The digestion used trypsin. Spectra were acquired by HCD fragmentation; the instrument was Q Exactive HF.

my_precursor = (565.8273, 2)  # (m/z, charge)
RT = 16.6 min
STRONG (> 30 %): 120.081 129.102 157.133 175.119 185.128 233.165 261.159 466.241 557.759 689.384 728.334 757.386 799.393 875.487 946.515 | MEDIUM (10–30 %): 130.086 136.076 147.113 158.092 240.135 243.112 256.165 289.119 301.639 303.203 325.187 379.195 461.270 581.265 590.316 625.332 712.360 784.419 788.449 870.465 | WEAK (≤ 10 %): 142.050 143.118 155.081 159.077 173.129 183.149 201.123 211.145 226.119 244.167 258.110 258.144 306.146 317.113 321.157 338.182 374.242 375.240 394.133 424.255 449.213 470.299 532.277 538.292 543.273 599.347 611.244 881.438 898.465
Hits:
- ALASVVESAGVK (very strong)
Modified residues: none
Molecular formula: C49H87N13O17
Mass error: +5.1 ppm
Intensity explained: 43%
Bonds covered: 9 of 11
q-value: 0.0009
Precursor neutral mass: 1129.640 Da
Peak identities:
- y1, 147.113
- y3, 303.203
- y4, 374.242
- y5, 461.270
- y6, 590.316
- y7, 689.384
- y8, 788.449
- y9, 875.487
- y10, 946.515
- b2, 185.128
- b3, 256.165
- y1-H2O, 129.102
- y1-NH3, 130.086
- b4-H2O, 325.187
- b5-H2O, 424.255
- a2, 157.133
- int ASV-H2O, 240.135
- int ASV, 258.144